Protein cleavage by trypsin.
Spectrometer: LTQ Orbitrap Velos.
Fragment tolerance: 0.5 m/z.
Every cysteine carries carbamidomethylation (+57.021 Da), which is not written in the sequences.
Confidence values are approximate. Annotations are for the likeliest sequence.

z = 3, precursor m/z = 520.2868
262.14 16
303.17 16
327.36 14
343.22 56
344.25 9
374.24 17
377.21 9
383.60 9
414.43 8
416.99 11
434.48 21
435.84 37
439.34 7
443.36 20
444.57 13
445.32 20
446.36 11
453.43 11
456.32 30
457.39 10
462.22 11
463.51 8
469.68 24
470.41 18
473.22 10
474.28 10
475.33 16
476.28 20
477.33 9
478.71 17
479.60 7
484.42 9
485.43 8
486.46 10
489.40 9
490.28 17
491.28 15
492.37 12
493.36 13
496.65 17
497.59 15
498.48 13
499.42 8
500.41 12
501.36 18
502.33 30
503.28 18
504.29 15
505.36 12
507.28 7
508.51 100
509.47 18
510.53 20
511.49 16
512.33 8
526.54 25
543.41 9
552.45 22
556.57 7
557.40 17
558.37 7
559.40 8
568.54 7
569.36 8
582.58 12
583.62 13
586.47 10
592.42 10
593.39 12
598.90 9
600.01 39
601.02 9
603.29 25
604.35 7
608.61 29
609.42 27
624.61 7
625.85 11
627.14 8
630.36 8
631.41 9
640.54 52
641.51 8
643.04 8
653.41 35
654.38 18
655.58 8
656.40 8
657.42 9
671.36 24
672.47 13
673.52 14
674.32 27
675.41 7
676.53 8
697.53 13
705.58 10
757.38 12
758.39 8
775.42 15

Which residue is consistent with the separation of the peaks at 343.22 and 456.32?
The gap equals 113.10 and corresponds to leucine or isoleucine (L/I), which has a residue mass of 113.08.

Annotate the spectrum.
262.14 (b(2)+), 343.22 (y(3)+), 377.21 (b(3)+), 435.84 (b(8)-H2O++), 439.34 (y(4)-NH3+), 443.36 (y(8)++), 456.32 (y(4)+), 457.39 (y(4)+ isotope), 473.22 (b(4)-NH3+), 490.28 (b(4)+), 552.45 (b(10)++), 557.40 (y(5)+), 558.37 (y(5)+ isotope), 600.01 (b(11)-H2O++), 603.29 (b(5)+), 604.35 (b(5)+ isotope), 640.54 (y(12)-H2O++), 671.36 (y(6)+), 672.47 (y(6)+ isotope), 674.32 (b(6)+), 675.41 (b(6)+ isotope), 775.42 (b(7)+)

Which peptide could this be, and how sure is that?
FNDLLATLNTLPAR - 0.99

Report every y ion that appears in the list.
y3, y4, y5, y6 and y8.